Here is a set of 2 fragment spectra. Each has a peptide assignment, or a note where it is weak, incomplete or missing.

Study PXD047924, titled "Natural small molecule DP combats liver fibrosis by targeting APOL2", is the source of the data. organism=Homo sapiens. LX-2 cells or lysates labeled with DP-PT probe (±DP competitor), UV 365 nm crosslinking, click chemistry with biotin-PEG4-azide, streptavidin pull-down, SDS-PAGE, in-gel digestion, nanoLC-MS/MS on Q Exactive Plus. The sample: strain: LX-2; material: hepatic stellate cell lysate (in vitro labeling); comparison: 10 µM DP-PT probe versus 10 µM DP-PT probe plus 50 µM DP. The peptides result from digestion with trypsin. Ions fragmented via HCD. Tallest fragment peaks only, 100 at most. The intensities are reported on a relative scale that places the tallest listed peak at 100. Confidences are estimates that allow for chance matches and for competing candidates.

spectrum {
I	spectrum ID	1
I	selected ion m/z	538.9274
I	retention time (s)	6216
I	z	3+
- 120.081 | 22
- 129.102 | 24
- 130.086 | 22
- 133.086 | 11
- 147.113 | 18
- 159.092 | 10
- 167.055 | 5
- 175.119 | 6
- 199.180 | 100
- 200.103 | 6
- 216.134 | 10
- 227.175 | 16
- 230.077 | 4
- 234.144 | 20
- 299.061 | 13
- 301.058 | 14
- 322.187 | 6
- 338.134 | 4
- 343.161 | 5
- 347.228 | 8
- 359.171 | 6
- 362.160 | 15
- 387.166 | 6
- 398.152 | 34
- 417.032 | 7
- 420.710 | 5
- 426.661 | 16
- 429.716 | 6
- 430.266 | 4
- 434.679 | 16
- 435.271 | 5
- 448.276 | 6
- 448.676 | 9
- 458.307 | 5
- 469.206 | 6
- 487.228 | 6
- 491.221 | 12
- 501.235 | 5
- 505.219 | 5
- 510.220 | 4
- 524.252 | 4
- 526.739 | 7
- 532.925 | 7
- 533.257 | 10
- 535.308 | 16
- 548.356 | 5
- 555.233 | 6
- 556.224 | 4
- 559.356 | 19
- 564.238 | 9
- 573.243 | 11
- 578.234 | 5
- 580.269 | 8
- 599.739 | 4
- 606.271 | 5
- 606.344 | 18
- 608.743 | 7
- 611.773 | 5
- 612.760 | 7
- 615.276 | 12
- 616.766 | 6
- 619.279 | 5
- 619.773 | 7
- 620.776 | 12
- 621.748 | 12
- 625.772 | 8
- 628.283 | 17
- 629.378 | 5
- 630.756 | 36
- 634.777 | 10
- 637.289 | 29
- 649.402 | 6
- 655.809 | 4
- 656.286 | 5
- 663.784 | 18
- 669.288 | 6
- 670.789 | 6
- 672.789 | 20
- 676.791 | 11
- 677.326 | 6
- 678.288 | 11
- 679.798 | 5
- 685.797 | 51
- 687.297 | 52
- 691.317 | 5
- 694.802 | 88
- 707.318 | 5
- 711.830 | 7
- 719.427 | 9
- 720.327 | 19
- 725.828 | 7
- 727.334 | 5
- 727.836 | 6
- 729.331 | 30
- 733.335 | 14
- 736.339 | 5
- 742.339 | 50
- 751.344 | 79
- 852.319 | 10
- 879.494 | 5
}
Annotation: [(199.180, "a2"), (694.802, "y12^2+"), (751.344, "y13^2+"), (685.797, "y12-18^2+"), (742.339, "y13-18^2+"), (637.289, "y11^2+"), (129.102, "y1-18"), (130.086, "y1-17"), (234.144, "y2"), (606.344, "y6"), (147.113, "y1"), (628.283, "y11-18^2+"), (535.308, "y5"), (227.175, "b2"), (159.092, "imm(W)"), (533.257, "prec-18^3+ isotope"), (216.134, "y2-18"), (719.427, "y7"), (580.269, "y10^2+"), (347.228, "y3"), (532.925, "prec-18^3+"), (448.276, "y4"), (487.228, "y9^2+"), (501.235, "y13^3+"), (343.161, "LDN internal"), (230.077, "DN internal"), (430.266, "y4-18")]
What it could be:
1. LLDNWDTLASTLSK, carrying a calcium ion in place of two protons (+37.947 Da) at an undetermined site (prob. 90%)

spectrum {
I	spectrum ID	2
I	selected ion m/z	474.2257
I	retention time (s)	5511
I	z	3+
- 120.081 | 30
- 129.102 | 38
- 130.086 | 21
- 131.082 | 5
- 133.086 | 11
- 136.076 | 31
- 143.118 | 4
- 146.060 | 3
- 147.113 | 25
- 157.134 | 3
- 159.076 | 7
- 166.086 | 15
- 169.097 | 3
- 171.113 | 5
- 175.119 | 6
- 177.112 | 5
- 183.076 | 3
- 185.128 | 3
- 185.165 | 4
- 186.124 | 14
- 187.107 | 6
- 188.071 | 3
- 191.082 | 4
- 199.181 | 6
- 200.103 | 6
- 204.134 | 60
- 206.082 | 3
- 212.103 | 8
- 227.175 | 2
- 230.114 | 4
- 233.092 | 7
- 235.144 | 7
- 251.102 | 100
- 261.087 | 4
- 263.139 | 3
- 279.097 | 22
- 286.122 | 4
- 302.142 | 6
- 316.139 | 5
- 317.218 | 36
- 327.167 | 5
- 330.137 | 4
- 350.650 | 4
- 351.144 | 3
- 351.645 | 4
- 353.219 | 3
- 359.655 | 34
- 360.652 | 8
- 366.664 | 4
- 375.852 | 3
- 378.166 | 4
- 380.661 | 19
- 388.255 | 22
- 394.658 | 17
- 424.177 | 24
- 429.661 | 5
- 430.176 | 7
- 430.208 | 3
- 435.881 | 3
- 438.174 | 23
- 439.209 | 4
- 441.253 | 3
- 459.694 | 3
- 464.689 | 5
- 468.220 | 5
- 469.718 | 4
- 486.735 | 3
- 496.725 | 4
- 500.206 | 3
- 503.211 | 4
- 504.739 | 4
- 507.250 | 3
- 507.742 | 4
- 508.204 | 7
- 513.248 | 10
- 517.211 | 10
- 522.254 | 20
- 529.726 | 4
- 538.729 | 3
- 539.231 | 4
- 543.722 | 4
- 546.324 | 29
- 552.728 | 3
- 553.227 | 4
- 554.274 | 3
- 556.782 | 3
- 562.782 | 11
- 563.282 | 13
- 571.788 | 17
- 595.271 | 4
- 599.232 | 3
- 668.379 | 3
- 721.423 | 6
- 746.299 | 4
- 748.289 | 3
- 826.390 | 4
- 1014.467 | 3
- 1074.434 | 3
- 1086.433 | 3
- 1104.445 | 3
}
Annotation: no assignments
What it could be: unidentified